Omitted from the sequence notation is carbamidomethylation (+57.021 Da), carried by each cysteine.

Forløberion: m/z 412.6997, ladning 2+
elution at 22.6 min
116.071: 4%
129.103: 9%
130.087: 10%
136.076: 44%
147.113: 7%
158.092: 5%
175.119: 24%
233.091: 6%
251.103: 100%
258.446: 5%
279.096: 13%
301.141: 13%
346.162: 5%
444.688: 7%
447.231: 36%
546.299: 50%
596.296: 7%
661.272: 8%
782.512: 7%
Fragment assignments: 175.119 y1+ +R, 447.231 y4+ +NAS, 546.299 y5+ +V, 279.096 b2+ +DY, 158.092 y1-NH3+, 251.103 a2+, 136.076 imm. Y
Suggested sequence: DYVNASR, probability 85%
Mods: none; Chemical formula: C34H53N11O13; Precursor mass error: +2.9 ppm; Backbone bonds with an ion: 3 of 6; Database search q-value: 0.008; Precursor neutral mass: 823.385 Da; Stretches of unproven order: D1-Y2, N4-S6

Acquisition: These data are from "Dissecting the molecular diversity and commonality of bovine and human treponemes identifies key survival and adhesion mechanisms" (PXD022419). Experimental condition: material: cell pellet. Enzymatic digestion was performed using trypsin. The peptides were measured on Q Exactive.